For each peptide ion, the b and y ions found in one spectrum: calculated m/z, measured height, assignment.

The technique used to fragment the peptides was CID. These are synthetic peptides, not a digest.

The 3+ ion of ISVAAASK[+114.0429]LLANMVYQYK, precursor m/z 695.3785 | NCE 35
201.1234 2 b2
300.1918 4 b3
301.1526 1 y4++
310.1761 9 y2
371.2289 5 b4
416.2071 3 y6++
421.7402 2 b8++
438.2347 9 y3
442.2660 6 b5
473.2286 6 y7++
508.7471 4 y8++
513.3031 10 b6
534.8242 4 b10++
565.2892 10 y9++
570.3428 6 b11++
600.3351 3 b7
601.2980 54 y4
621.8312 9 y10++
627.3643 22 b12++
700.3665 9 y5
742.4187 28 b14++
786.4161 21 y12++
821.9347 28 y13++
823.9504 4 b15++
831.4069 15 y6
842.4730 7 b8
857.4532 33 y14++
887.9797 6 b16++
892.9718 28 y15++
942.5060 100 y16++
945.4499 24 y7
955.5571 13 b9
969.5113 8 b17++
986.0220 42 y17++
1016.4870 16 y8
1068.6411 8 b10
1129.5710 4 y9
1139.6783 4 b11
1242.6552 1 y10
1253.7212 1 b12

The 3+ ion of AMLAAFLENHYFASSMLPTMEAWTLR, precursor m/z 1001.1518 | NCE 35
389.2507 6 y3
552.7789 13 y9++
575.3300 8 y4
605.3116 1 b6
609.3210 6 y10++
646.3671 6 y5
674.8412 2 y11++
704.8395 3 b12++
718.3956 3 b7
740.3581 12 b13++
761.8733 2 y13++
775.4097 10 y6
783.8741 7 b14++
797.3918 3 y14++
827.3901 8 b15++
847.4382 1 b8
870.9260 6 y15++
892.9104 15 b16++
906.4502 7 y7
949.4524 61 b17++
952.4577 3 y16++
961.4811 2 b9
1007.4979 2 y8
1048.5027 3 b19++
1098.5400 1 b10
1104.5507 100 y9
1114.0228 1 b20++
1142.5299 2 y19++
1178.5442 10 b21++
1217.6348 18 y10
1261.6034 3 b11
1272.6062 1 y21++
1307.1024 4 b23++
1308.1248 25 y22++
1348.6752 5 y11
1357.6262 6 b24++
1408.6719 6 b12
1414.1682 1 b25++
1479.7090 4 b13
1566.7410 1 b14
1653.7729 1 b15
1784.8135 2 b16
1897.8976 3 b17

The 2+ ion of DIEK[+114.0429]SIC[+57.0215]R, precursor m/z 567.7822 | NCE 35
175.1190 10 y1
229.1183 14 b2
335.1496 40 y2
344.1690 2 b5++
358.1609 16 b3
389.2054 9 y5++
448.2337 23 y3
453.7267 66 y6++
480.7264 2 b7++
510.2688 32 y7++
535.2657 100 y4
600.2988 22 b4
687.3308 7 b5
777.4036 53 y5
800.4149 11 b6
906.4462 38 y6
960.4455 24 b7

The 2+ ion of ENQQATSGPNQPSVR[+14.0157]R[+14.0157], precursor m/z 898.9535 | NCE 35
372.1514 3 b3
458.3198 1 y3
491.2831 4 y8++
500.2100 1 b4
519.7938 7 y9++
545.3518 1 y4
563.3098 7 y10++
571.2471 2 b5
613.8336 7 y11++
642.4045 6 y5
649.3522 6 y12++
672.2947 3 b6
713.3815 6 y13++
759.3268 2 b7
770.4631 5 y6
777.4108 8 y14++
834.4323 100 y15++
884.5061 3 y7
981.5588 1 y8
1027.4440 1 b10
1038.5803 4 y9
1125.6123 3 y10
1155.5026 3 b11
1226.6600 2 y11
1339.5873 1 b13
1608.7725 19 b15

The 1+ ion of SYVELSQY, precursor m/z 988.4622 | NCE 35
310.1397 3 y2
350.1711 6 b3
397.1718 5 y3
479.2137 21 b4
510.2558 14 y4
592.2977 76 b5
639.2985 18 y5
679.3297 61 b6
738.3668 16 y6
807.3883 100 b7

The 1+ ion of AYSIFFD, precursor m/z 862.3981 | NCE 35
281.1132 6 y2
322.1397 6 b3
428.1816 17 y3
435.2238 19 b4
541.2657 12 y4
582.2922 65 b5
628.2977 18 y5
729.3607 100 b6

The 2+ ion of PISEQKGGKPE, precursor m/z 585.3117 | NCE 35
211.1441 5 b2
245.1132 62 y2
298.1761 5 b3
372.2060 3 y7++
373.2082 5 y3
427.2187 11 b4
430.2296 7 y4
463.2587 9 b9++
480.2433 83 y9++
487.2511 27 y5
511.7851 14 b10++
536.7853 22 y10++
555.2773 21 b5
615.3461 19 y6
683.3723 35 b6
740.3937 7 b7
743.4046 10 y7
797.4152 10 b8
872.4472 10 y8
925.5101 100 b9
959.4792 70 y9
1072.5634 3 y10

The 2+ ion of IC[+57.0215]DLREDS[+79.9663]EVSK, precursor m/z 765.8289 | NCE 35
234.1448 26 y2
274.1220 11 b2
333.2133 50 y3
372.6442 13 y6++
389.1489 41 b3
394.1920 3 b6++
437.1655 2 y7++
451.7055 6 b7++
462.2558 43 y4
502.2330 7 b4
515.2161 6 y8++
535.2047 10 b8++
571.7581 52 y9++
599.7260 9 b9++
629.2542 75 y5
649.2601 23 b10++
658.3341 44 b5
692.7762 17 b11++
709.2869 71 y11++
744.2811 22 y6
787.3767 32 b6
873.3237 1 y7
902.4036 100 b7
1029.4248 9 y8
1069.4020 3 b8
1142.5089 34 y9
1198.4446 14 b9
1257.5359 12 y10
1297.5131 65 b10
1384.5450 7 b11

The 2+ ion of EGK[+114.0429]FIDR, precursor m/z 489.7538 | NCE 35
175.1190 21 y1
275.6528 1 y4++
290.1459 67 y2
345.1845 4 b5++
396.7218 34 y5++
402.6980 1 b6++
403.2299 50 y3
425.2325 16 y6++
429.2092 27 b3
550.2984 100 y4
576.2776 5 b4
689.3617 7 b5
792.4363 2 y5
804.3887 8 b6

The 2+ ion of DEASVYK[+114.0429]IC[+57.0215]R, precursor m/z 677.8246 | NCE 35
245.0768 16 b2
316.1139 15 b3
335.1496 29 y2
403.1460 7 b4
427.2211 6 y5++
448.2337 32 y3
476.7553 6 y6++
502.2144 7 b5
520.2713 16 y7++
555.7899 35 y8++
620.3112 8 y9++
665.2777 7 b6
690.3716 40 y4
853.4349 100 y5
907.4156 14 b7
952.5033 24 y6
1020.4996 14 b8
1039.5353 27 y7
1110.5724 6 y8
1180.5303 9 b9

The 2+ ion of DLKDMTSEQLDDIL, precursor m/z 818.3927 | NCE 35
245.1860 2 y2
357.2133 3 b3
360.2129 1 y3
460.7051 1 b8++
472.2402 5 b4
475.2399 3 y4
581.2764 2 b10++
588.3239 8 y5
603.2807 12 b5
638.7899 6 b11++
696.3034 50 b12++
704.3284 27 b6
716.3825 16 y6
752.8454 100 b13++
760.8793 3 y13++
791.3604 16 b7
845.4251 7 y7
920.4030 20 b8
932.4571 11 y8
1033.5048 11 y9
1048.4615 18 b9
1161.5457 19 b10
1164.5453 3 y10
1276.5725 11 b11
1279.5723 5 y11
1391.5995 13 b12
1407.6672 1 y12
1504.6836 1 b13

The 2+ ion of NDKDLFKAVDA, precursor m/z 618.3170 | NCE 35
205.0819 10 y2
230.0771 8 b2
304.1503 9 y3
358.1721 6 b3
367.1794 3 b6++
375.1874 9 y4
431.2269 9 b7++
439.7346 3 y8++
466.7455 16 b8++
473.1991 27 b4
503.2824 73 y5
516.2797 68 b9++
561.2955 42 y10++
573.7931 100 b10++
586.2831 44 b5
650.3508 34 y6
733.3515 47 b6
763.4349 35 y7
861.4465 60 b7
878.4618 45 y8
932.4836 17 b8
1006.5568 10 y9
1031.5520 18 b9

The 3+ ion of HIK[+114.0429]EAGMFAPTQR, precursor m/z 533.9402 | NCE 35
175.1190 3 y1
247.1477 2 b3++
251.1503 16 b2
286.6612 5 y5++
303.1775 2 y2
311.6690 1 b4++
347.1876 4 b5++
360.1954 8 y6++
375.6983 2 b6++
404.2252 7 y3
425.7156 3 y7++
441.2185 23 b7++
454.2263 5 y8++
489.7449 8 y9++
493.2881 4 b3
501.2780 100 y4
514.7527 58 b8++
550.2713 38 b9++
554.2662 2 y10++
572.3151 35 y5
598.7977 3 b10++
622.3307 6 b4
649.3215 4 b11++
675.3351 7 y11++
693.3679 7 b5
713.3508 3 b12++
719.3835 27 y6
731.8772 3 y12++
750.3893 9 b6
850.4240 2 y7
881.4298 11 b7
907.4454 2 y8
1028.4982 2 b8
1099.5353 3 b9

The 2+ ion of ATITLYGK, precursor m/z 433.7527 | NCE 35
147.1128 5 y1
173.0921 27 b2
204.1343 5 y2
240.6445 2 y4++
286.1761 4 b3
291.1683 3 y5++
347.7103 35 y6++
367.1976 20 y3
387.2238 13 b4
398.2342 10 y7++
480.2816 19 y4
500.3079 6 b5
581.3293 65 y5
663.3712 4 b6
694.4134 100 y6
720.3926 5 b7
795.4611 3 y7